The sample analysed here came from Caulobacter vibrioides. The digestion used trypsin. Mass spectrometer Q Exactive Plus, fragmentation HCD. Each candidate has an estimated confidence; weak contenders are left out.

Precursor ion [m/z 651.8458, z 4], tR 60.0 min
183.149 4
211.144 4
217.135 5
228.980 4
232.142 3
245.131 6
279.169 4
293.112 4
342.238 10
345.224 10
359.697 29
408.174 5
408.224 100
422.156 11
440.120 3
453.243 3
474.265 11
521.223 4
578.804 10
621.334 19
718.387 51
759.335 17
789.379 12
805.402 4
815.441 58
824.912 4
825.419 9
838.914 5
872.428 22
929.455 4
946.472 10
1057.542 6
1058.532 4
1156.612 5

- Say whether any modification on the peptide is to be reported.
  Nope.

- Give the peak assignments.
  232.142: y2 +GR | 345.224: y3 +I | 474.265: y4 +E | 621.334: y5 +F | 718.387: y6 +P | 359.697: y6++ | 815.441: y7 +P | 408.224: y7++ | 759.335: b6 | 872.428: b7 +I | 929.455: b8 +G | 1057.542: b9 +K | 1156.612: b10 +V | 578.804: b10++ | 789.379: b13++ +YEE | 838.914: b14++ +V | 183.149: int(LP-CO) | 211.144: int(LP) | 217.135: int(PF-CO) | 245.131: int(PF) | 293.112: int(YE) | 422.156: int(YEE) | 521.223: int(VYEE)

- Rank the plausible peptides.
  TWRDAEIGKVYEEVLPPFEIGR, good

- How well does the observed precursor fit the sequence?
  theoretical_mz=651.8419; error=+6.0 ppm.

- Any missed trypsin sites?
  2, C-terminal to R3 and K9.

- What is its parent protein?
  Transcription termination/antitermination protein NusA (nusA, A0A0H3C3M7), residues 93 to 114.

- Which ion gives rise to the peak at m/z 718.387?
  It is y6 at m/z 718.387: the last 6 residues (PFEIGR), charge 1+.